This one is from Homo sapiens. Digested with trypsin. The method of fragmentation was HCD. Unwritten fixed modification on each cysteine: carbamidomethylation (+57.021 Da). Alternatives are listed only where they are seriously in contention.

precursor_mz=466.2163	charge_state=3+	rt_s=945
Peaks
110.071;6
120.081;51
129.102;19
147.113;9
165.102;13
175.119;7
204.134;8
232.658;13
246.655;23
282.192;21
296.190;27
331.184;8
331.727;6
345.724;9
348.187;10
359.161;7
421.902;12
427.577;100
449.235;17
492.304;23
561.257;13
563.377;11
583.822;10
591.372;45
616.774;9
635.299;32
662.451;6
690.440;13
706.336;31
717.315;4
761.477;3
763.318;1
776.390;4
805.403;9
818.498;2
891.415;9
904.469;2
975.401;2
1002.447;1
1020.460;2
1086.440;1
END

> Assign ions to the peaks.
imm F 120.081
y1-H2O 129.102
y8 891.415
y1 147.113
y6^2 331.184
y7 776.390
y9 1020.460
y9-H2O 1002.447

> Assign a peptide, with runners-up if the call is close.
  FQTEDDARTGEK (confidence 99%)

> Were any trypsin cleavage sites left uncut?
Missed after R8; count 1.

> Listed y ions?
y1, y6, y7, y8 and y9.

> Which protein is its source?
Protein scribble homolog (SCRIB, Q14160), residues 398 to 409.